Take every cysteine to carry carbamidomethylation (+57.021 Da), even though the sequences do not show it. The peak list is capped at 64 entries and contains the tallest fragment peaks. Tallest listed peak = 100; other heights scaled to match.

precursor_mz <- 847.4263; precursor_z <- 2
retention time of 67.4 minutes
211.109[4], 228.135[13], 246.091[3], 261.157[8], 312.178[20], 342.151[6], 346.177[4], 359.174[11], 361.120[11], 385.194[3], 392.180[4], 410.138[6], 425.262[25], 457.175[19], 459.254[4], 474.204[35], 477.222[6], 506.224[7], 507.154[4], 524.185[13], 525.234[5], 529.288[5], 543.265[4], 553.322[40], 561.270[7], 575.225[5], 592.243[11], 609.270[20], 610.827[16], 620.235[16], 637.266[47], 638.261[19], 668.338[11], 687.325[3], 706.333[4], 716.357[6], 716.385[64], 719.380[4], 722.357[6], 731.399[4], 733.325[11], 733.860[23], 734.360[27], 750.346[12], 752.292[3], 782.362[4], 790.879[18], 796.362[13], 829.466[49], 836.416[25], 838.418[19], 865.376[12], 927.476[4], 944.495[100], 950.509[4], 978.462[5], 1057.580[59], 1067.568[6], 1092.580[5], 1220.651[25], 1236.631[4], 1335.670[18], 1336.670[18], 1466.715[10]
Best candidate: LNMDYIDLYQIHR
Est. probability: 99%
Other contenders: n/a
Mods: none; Precursor error: +5.1 ppm; Bond coverage: 11 of 12; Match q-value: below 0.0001
What each peak is: 211.109 [b2-17], 228.135 [b2], 246.091 [int(NM)], 312.178 [y2], 342.151 [b3-17], 359.174 [b3], 361.120 [int(NMD)], 392.180 [int(DYI)], 410.138 [int(MDY)], 425.262 [y3], 457.175 [b4-17], 474.204 [b4], 524.185 [int(NMDY)], 553.322 [y4], 609.270 [a5], 610.827 [y9^2], 620.235 [b5-17], 637.266 [b5], 668.338 [y10^2], 716.385 [y5], 722.357 [a6], 733.325 [b6-17], 733.860 [y11^2], 734.360 [y11^2 M+1], 750.346 [b6], 782.362 [y12-17^2], 790.879 [y12^2], 829.466 [y6], 838.418 [parent-18^2], 865.376 [b7], 927.476 [y7-17], 944.495 [y7], 978.462 [b8], 1057.580 [y8], 1220.651 [y9], 1335.670 [y10], 1336.670 [y10 M+1], 1466.715 [y11]

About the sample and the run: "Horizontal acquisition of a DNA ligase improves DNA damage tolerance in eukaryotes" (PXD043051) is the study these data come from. Organism(s): Adineta vaga. The proteins had been digested by trypsin. Note that the instrument was timsTOF Pro.